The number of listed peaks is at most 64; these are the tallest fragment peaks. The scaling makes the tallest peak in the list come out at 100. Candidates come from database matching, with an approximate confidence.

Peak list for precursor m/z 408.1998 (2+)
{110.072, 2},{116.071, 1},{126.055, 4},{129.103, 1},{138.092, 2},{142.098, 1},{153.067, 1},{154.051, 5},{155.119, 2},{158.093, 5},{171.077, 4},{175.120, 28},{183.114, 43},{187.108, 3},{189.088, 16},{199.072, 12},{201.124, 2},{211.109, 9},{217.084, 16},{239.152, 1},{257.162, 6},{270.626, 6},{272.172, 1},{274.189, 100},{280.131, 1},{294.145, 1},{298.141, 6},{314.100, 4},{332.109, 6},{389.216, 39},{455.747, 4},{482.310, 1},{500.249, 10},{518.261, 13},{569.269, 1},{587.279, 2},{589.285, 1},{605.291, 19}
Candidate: [-17.0265]-QVSEDVR (prob. 99%)
PTMs: cyclisation to pyroglutamate on the N-terminus | Elemental formula: C33H54N10O14 | Precursor error: +3.6 ppm | Intensity explained: 89% | From protein: Tyrosine 3-monooxygenase (TH, P07101) | Protein's organism: Homo sapiens | Measured neutral mass: 814.385 Da | Residues whose order the peaks leave open: Q1-V2
Explained peaks: y1 = 175.120, y2 = 274.189, y3 = 389.216, y4 = 518.261, y5 = 605.291, b2 = 211.109, b3 = 298.141, y1-NH3 = 158.093, y2-NH3 = 257.162, y4-H2O = 500.249, y5-H2O = 587.279, y5-H2O 2+ = 294.145, b3-H2O = 280.131, a2 = 183.114, VS internal = 187.108, SE-CO internal = 189.088, SE-H2O internal = 199.072, SE internal = 217.084, SED-H2O internal = 314.100, SED internal = 332.109

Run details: Organism(s): Homo sapiens. Proteins were cut into peptides with trypsin. Fragmentation was done with HCD.